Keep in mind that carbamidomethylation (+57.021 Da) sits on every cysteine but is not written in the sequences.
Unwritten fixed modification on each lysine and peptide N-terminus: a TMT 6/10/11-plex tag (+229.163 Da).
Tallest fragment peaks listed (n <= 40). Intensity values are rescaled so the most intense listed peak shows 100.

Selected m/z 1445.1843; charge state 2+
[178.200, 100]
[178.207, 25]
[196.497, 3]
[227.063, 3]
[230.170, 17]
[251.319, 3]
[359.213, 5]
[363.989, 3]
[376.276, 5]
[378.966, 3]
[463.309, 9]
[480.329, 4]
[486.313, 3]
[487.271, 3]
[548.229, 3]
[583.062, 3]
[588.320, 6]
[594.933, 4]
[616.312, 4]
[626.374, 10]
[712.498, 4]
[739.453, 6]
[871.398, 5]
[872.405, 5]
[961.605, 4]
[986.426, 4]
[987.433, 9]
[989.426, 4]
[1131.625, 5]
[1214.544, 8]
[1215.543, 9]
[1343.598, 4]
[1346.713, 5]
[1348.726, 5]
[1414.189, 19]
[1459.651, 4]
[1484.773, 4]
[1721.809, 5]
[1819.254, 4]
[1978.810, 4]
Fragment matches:
230.170	intact tag
626.374	y3
1215.543	b9-CH4SO M+1
463.309	y2
1214.544	b9-CH4SO
588.320	a3
739.453	y4
872.405	b6-CH4SO M+1
1131.625	y7
376.276	y1
871.398	b6-CH4SO
1346.713	y9
359.213	b1
986.426	b7-CH4SO
616.312	b3
487.271	b2
Leading candidate: EQEM[+15.9949]GDDLDQHTNTYQIYSK
Conf.: highly likely, 90%
Mods: oxidation on M4 | Error: +0.0 ppm | Matched intensity: 32% | Bonds covered: 9 of 19 | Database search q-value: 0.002 | From protein: Glycine N-acyltransferase-like protein (Gm4952, Q5FW57) | Position in protein: 61-80 | Protein's organism: Mus musculus | Observed mass: 2888.354 Da

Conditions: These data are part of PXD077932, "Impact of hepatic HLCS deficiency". The sample derives from Mus musculus. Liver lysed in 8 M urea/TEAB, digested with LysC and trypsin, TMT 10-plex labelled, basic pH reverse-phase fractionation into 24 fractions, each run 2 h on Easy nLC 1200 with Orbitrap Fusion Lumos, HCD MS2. The sample: run type: fraction series; material: liver; genotype: Hlcs floxed; time: 24 h fasted; tmt mix: eGFP-injected control and iCre-injected Hlcs liver knockout; fraction: 21. Enzymatic digestion was performed using trypsin. Instrument: Orbitrap Fusion Lumos; fragmentation: HCD.